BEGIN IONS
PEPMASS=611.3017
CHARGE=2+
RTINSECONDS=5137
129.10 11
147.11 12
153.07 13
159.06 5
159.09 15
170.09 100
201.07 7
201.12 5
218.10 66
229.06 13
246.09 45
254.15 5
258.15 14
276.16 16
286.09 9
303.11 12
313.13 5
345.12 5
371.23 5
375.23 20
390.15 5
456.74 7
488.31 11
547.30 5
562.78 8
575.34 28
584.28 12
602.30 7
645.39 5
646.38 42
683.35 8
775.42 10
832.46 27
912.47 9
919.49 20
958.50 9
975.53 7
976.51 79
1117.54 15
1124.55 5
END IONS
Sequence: NMGSWASLVQ(+0.98)K 0.99
Mods: deamidation on Q10; Share of listed intensity explained: 67%; Bond coverage: 9 of 10; Source protein: Bromodomain-containing protein 4 (BRD4, O60885); Residues: 1198-1208; Observed mass: 1220.589 Da
Peak identities:
976.51	y9
218.10	a2
246.09	b2
646.38	y6
575.34	y5
832.46	y7
375.23	y3
919.49	y8
276.16	y2
159.09	Imm-W
258.15	y2-H2O
229.06	b2-NH3
303.11	b3
147.11	y1
488.31	y4
129.10	y1-H2O
958.50	y9-H2O
286.09	b3-NH3
602.30	parent-H2O²⁺
371.23	internal ASLV
390.15	b4
201.12	internal SL

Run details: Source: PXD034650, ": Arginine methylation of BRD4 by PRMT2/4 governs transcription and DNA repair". This one is from Homo sapiens. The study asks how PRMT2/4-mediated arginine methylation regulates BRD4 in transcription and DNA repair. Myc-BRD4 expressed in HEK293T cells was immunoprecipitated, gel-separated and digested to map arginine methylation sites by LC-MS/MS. Recorded for this sample: strain: HEK293T; material: Myc-BRD4 immunoprecipitate gel band; genotype: overexpression of Myc-BRD4. Enzyme: trypsin. Instrument used: Orbitrap Fusion Lumos. Fragmentation used: HCD.